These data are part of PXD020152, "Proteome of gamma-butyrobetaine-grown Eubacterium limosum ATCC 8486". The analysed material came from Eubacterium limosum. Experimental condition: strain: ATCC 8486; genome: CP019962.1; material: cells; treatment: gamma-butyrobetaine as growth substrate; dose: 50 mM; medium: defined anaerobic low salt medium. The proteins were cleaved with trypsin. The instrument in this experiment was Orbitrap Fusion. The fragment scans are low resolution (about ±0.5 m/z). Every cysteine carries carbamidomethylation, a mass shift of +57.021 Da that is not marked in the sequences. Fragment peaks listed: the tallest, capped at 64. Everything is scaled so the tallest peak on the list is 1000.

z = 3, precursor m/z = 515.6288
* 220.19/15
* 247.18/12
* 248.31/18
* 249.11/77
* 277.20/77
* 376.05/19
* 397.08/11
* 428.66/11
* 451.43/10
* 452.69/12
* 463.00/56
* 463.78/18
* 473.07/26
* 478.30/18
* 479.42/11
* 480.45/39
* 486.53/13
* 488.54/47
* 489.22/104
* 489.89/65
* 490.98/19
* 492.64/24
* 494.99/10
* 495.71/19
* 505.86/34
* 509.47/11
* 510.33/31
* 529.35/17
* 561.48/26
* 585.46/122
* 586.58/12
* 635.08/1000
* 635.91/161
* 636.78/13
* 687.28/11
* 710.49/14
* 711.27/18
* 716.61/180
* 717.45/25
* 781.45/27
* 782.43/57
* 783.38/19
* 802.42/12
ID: IYVLRPESPIETK
Estimated probability: 99%
Calculated mass: 1543.8610 Da | Intensity explained: 63% | Bonds covered: 4 of 12 | Source protein: Patatin family protein (B2M23_00615, A0AAC9QR41) | Position in protein: 238-250 | Stretches of unproven order: R5-K13
Matched peaks: y10++ = 585.46, y11++ = 635.08, y12++ = 716.61, b2 = 277.20, b4 = 489.22, y4-NH3 = 473.07, a2 = 249.11